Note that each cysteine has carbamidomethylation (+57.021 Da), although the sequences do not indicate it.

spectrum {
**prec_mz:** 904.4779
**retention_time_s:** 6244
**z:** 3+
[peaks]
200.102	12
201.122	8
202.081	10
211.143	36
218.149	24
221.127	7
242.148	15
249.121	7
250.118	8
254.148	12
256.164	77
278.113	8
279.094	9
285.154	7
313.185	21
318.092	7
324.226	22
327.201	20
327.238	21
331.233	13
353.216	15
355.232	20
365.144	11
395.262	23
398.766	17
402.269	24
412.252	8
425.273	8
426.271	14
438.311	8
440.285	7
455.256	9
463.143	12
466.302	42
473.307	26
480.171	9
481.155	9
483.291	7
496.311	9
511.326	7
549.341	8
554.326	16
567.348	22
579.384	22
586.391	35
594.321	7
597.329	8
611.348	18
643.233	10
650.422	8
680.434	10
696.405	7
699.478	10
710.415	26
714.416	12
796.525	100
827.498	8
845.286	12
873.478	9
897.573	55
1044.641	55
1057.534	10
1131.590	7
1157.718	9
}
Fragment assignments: 218.149 y2 +AK; 331.233 y3 +I; 402.269 y4 +A; 473.307 y5 +A; 586.391 y6 +L; 699.478 y7 +I; 796.525 y8 +P; 398.766 y8++; 897.573 y9 +T; 1044.641 y10 +F; 1157.718 y11 +L; 256.164 b3 +LAA; 355.232 b4 +V; 426.271 b5 +A; 554.326 b6 +Q; 611.348 b7 +G; 710.415 b8 +V; 873.478 b9 +Y; 201.122 y2-NH3; 440.285 y9-H2O++; 594.321 b7-NH3; 1057.534 b11-NH3; 327.238 a4; 200.102 internal AQ; 202.081 internal SN; 211.143 internal PI; 221.127 internal FT-CO; 242.148 internal AAV; 249.121 internal FT; 250.118 internal NY-CO; 278.113 internal NY; 279.094 internal YD; 285.154 internal QGV; 313.185 internal AAVA; 318.092 internal DSD; 324.226 internal PIL; 327.201 internal AAIA; 365.144 internal YSN; 395.262 internal PILA; 425.273 internal TPIL; 466.302 internal PILAA; 480.171 internal SNYD; 481.155 internal YDSD; 579.384 internal PILAAI
Interpretation: LAAVAQGVYSNYDSDLFTPILAAIAK - firm
PTMs: none | Molecular formula: C125H195N29O38 | Theoretical neutral mass: 2710.4218 Da | Error: -3.7 ppm | Cleavages seen: 17 of 25 | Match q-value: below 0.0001 | Protein match: Alanine--tRNA ligase (alaS, A0A0K2GD80) | Residues the ladder does not order: L1-A3, S10-D15, A25-K26

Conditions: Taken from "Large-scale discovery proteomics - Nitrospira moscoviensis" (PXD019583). Taxonomy: Nitrospira moscoviensis. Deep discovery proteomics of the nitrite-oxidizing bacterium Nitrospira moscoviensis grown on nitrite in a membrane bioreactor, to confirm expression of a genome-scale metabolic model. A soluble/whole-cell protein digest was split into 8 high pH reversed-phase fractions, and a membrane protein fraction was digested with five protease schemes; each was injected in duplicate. Digestion of the proteins employed trypsin. Spectra were acquired on Q Exactive.